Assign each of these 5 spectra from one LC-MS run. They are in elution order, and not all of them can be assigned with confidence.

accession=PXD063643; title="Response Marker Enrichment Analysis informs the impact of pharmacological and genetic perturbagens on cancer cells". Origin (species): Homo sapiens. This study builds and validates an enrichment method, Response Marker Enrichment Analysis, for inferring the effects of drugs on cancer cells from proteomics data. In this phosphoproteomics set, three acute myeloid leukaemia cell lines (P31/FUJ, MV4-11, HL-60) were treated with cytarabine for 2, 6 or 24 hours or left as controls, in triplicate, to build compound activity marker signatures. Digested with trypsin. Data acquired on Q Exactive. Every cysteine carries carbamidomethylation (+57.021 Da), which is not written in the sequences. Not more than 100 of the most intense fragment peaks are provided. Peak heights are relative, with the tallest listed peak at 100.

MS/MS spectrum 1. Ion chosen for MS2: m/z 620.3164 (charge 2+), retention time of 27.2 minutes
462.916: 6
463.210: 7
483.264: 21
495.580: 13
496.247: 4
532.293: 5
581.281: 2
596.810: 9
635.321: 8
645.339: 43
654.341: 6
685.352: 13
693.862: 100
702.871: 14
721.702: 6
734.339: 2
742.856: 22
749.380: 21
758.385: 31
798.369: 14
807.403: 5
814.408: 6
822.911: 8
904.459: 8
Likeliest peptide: ASPADLVYFEK
Confidence: weak, 60%
Assigned peaks:
mz,ion
685.35,y(5)
654.34,b(7)

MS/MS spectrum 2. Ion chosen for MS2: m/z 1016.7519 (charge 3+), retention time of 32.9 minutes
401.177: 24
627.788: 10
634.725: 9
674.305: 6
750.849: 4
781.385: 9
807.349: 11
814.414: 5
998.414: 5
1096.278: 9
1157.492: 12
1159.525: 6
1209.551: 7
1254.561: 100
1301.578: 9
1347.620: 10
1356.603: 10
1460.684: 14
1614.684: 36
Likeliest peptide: unidentified

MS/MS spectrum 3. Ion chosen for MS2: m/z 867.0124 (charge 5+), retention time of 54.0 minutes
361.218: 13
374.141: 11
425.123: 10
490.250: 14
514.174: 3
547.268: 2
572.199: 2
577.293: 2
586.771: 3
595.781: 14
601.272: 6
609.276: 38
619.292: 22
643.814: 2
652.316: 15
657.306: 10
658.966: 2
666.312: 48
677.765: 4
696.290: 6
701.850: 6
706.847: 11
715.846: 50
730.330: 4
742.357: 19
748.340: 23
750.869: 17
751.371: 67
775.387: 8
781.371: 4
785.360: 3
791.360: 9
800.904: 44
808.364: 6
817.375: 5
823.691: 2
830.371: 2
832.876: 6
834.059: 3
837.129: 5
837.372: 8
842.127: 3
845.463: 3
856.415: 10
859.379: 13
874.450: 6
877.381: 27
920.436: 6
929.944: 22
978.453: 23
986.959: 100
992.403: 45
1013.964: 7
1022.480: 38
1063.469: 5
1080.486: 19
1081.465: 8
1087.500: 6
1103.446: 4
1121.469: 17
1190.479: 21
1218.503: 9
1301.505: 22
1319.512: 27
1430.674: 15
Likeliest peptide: unknown

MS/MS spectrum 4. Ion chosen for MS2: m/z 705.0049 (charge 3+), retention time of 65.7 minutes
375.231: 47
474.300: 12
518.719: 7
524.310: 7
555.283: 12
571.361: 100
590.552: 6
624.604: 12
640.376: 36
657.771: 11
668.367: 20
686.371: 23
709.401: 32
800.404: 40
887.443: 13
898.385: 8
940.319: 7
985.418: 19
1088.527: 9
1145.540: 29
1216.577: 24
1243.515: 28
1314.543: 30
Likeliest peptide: SGSIVELIAGGGSSCS(+79.97)PVLSR
Confidence: very strong, 99%
PTMs: phosphorylation on S16
Mass error: +0.3 ppm
Matched intensity: 87%
Order not fixed by the main ion series: S1-L7, G10-S13, C15-S16, L19-R21
Assigned peaks:
mz,ion
375.23,y(3)
474.30,y(4)
571.36,y(5)
898.39,y(7)
985.42,y(8)
1243.52,y(12)
1314.54,y(13)
657.77,y(13)++
686.37,b(7)
640.38,y(6)-H3PO4
800.40,y(7)-H3PO4
887.44,y(8)-H3PO4
1088.53,y(11)-H3PO4
1145.54,y(12)-H3PO4
1216.58,y(13)-H3PO4
555.28,b(6)-H2O
668.37,b(7)-H2O

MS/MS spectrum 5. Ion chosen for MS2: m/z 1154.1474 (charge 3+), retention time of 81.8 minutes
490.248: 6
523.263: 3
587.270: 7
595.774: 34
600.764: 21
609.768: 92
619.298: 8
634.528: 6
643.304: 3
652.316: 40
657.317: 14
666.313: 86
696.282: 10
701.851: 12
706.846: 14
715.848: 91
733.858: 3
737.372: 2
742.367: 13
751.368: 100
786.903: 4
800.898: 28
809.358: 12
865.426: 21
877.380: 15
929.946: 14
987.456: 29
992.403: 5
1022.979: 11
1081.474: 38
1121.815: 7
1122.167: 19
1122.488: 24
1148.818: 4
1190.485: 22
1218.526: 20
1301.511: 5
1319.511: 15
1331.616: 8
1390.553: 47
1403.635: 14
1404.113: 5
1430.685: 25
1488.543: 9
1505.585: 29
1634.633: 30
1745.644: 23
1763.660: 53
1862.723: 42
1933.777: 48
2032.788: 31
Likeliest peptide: unknown